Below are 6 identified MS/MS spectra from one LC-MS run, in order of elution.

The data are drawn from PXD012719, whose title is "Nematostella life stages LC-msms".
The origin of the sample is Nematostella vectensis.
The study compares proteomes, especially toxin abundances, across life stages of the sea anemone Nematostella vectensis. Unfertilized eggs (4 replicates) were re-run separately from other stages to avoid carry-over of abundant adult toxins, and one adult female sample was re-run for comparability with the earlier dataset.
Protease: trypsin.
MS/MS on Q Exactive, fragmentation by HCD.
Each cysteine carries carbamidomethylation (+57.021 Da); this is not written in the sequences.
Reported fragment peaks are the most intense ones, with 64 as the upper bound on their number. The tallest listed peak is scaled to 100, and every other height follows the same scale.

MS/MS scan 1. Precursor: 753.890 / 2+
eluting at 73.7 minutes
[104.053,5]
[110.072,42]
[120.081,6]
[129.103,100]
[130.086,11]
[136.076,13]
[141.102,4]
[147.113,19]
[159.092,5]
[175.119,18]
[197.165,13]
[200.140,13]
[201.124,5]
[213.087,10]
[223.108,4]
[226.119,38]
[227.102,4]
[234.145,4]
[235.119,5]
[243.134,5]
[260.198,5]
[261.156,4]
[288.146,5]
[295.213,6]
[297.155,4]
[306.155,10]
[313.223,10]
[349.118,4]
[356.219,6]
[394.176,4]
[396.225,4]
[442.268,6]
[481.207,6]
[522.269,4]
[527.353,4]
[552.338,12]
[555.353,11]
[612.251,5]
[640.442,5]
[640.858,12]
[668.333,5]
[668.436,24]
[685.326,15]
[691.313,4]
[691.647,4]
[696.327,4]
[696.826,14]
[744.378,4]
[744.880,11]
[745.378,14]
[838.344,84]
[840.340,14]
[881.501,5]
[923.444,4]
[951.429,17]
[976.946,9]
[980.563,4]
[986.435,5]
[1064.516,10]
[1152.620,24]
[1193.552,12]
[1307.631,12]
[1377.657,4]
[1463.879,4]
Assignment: KALELLPEMSCSK via the M+1 peak [99%]
Measured neutral mass: 1505.765 Da (M+1 peak)
Identified fragments: 129.103 = y1-18; 838.344 = y7; 668.436 = b6; 147.113 = y1; 951.429 = y8; 745.378 = p-17^2 iso1; 200.140 = b2; 1193.552 = y10; 744.880 = p-17^2; 130.086 = y1-17; 555.353 = b5; 1064.516 = y9; 313.223 = b3; 295.213 = b3-18; 356.219 = int(LEL); 481.207 = y4; 442.268 = b4; 640.442 = a6; 612.251 = y5; 104.053 = imm. M; 394.176 = y3; 527.353 = a5; 744.378 = p-18^2; 234.145 = y2

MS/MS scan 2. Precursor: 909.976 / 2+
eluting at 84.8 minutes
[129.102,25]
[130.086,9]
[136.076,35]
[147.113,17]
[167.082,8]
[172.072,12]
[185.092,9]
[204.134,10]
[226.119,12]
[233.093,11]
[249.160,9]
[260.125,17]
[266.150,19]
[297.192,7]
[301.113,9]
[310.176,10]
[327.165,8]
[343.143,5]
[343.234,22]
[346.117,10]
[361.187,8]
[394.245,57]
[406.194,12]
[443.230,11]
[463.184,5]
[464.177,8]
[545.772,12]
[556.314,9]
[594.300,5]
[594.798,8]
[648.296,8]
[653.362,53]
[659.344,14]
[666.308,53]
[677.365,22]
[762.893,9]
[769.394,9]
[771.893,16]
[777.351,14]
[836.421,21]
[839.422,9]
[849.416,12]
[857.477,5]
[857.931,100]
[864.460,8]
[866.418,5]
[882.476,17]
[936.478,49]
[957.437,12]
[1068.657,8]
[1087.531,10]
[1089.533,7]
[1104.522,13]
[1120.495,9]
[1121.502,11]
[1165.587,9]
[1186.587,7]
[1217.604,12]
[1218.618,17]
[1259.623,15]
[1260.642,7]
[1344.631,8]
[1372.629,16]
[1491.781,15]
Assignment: TPQPMTLIPGEPPAKPSG via the M+1 peak [90%]
Measured neutral mass: 1817.937 Da (M+1 peak)
Identified fragments: 394.245 = int(PPAK); 653.362 = y7; 936.478 = y10; 266.150 = int(PPA); 260.125 = y3; 882.476 = b8; 1491.781 = y15; 443.230 = int(PMTL); 1165.587 = b11; 556.314 = y6; 769.394 = b7; 839.422 = y9; 864.460 = b8-18; 327.165 = b3; 297.192 = int(PAK)

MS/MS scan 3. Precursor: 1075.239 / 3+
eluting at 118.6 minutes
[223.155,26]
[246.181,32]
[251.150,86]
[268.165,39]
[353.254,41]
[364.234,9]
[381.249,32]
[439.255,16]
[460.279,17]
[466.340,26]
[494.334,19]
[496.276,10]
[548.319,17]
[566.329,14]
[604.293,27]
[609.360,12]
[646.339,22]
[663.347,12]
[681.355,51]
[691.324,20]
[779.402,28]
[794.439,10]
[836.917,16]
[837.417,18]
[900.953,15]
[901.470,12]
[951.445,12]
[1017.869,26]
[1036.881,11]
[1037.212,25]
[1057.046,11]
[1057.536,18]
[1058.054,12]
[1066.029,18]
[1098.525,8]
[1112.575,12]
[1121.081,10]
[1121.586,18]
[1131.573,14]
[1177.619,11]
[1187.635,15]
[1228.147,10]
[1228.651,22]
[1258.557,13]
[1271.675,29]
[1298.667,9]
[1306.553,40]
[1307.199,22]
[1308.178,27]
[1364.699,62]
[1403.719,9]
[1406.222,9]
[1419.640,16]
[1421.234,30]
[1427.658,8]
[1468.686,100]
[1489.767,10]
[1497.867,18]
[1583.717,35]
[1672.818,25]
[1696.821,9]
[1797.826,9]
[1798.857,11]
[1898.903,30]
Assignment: IGPLLDASTIQAQIKPCLDKLNADADVDVK via the M+2 peak [99%]
Measured neutral mass: 3222.695 Da (M+2 peak)
Identified fragments: 1364.699 = y25^2; 353.254 = a4; 268.165 = b3; 246.181 = y2; 381.249 = b4; 1421.234 = y26^2; 1271.675 = y23^2; 1017.869 = y28^3; 466.340 = a5; 1672.818 = y15; 1037.212 = y29^3 iso1; 1307.199 = y24^2; 646.339 = y6; 1228.651 = y22^2 iso1; 494.334 = b5; 1121.586 = y20^2 iso1; 837.417 = y15^2 iso1; 460.279 = y4; 439.255 = int(PLLD); 836.917 = y15^2; 1187.635 = y11; 900.953 = y16^2; 1112.575 = y20-17^2; 609.360 = b6; 1177.619 = y21^2; 1057.046 = y19^2; 1036.881 = y29^3; 1121.081 = y20^2; 1228.147 = y22^2; 1298.667 = y24-17^2

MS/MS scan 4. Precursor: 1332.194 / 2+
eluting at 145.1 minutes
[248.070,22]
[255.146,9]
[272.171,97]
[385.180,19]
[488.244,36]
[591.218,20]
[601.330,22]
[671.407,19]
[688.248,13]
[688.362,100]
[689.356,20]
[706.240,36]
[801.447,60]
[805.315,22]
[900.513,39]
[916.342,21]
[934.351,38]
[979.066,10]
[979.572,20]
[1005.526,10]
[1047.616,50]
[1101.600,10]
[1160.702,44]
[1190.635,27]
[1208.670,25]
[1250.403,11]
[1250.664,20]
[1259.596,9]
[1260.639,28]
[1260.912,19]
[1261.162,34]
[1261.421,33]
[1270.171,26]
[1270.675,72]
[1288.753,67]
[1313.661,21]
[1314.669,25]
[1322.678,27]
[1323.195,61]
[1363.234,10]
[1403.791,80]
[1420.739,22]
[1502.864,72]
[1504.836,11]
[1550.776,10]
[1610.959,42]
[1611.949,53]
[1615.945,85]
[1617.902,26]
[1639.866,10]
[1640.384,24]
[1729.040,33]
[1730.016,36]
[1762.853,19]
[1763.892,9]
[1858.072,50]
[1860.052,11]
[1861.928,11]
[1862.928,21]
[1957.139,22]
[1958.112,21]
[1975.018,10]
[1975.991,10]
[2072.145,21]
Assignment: SCSQQDVEILVDKLFVISLSEPR via the M+1 peak [99%]
Measured neutral mass: 2662.373 Da (M+1 peak)
Identified fragments: 688.362 = y6; 272.171 = y2; 1615.945 = y14; 1403.791 = y12; 1502.864 = y13; 1288.753 = y11; 1323.195 = p-17^2; 801.447 = y7; 1858.072 = y16; 900.513 = y8; 934.351 = b8; 706.240 = b6; 488.244 = y4; 1729.040 = y15; 1322.678 = p-18^2; 1957.139 = y17; 601.330 = y5; 805.315 = b7; 248.070 = b2; 1862.928 = b16 iso1; 916.342 = b8-18; 2072.145 = y18; 979.572 = y17^2 iso1; 591.218 = b5; 1762.853 = b15; 1861.928 = b16; 979.066 = y17^2; 1975.018 = b17; 1259.596 = b11; 255.146 = y2-17

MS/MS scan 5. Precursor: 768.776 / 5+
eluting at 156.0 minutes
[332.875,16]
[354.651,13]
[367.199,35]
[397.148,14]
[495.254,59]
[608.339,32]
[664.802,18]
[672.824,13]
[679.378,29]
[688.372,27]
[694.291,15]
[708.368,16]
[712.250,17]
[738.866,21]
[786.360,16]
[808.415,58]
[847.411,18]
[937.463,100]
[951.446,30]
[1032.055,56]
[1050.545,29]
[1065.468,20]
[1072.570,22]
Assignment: FKPTDCTTNPSLIFAAAQMSEYSNLLEEAIQYGK via the M+2 peak [85%]
Measured neutral mass: 3838.844 Da (M+2 peak)
Identified fragments: 937.463 = y8; 495.254 = y4; 808.415 = y7; 367.199 = y3; 608.339 = y5; 679.378 = y6; 1050.545 = y9; 1065.468 = b9; 847.411 = b15^2; 672.824 = b12-18^2

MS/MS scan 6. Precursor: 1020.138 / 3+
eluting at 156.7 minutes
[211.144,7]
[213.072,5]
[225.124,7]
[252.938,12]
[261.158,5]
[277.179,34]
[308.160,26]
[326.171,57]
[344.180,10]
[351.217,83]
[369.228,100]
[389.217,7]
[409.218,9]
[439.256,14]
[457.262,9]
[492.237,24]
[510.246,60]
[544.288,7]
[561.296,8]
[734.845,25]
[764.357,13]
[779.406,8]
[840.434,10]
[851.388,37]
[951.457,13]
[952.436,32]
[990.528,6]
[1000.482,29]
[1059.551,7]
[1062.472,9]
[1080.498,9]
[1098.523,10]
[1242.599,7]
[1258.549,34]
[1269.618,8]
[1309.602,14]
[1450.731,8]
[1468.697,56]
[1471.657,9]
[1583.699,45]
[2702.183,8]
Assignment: FLQPYMYDFLDAMITQQTSPEEAYR via the M+1 peak [90%]
Measured neutral mass: 3057.392 Da (M+1 peak)
Identified fragments: 851.388 = y7; 952.436 = y8; 1000.482 = y17^2; 1309.602 = y11; 764.357 = y6; 409.218 = y3; 1080.498 = y9; 1062.472 = y9-18; 2702.183 = b23-18; 389.217 = b3; 261.158 = b2